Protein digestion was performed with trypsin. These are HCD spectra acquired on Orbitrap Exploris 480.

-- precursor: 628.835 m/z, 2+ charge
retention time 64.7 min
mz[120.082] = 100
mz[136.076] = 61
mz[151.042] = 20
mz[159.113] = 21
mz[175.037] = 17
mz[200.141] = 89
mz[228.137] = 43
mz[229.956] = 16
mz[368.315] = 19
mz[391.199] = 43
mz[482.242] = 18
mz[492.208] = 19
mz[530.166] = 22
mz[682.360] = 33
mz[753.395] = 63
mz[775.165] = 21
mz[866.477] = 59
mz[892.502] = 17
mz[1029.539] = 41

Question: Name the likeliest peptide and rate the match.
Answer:
1) NLYLASLSYGR, probability 99%

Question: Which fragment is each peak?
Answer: 200.14 is a(2), 753.40 is y(7), 136.08 is imm Y, 866.48 is y(8), 228.14 is b(2), 391.20 is b(3), 1029.54 is y(9), 682.36 is y(6), 482.24 is y(4)

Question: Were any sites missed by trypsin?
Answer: No site was missed.

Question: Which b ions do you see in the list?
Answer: b2 and b3.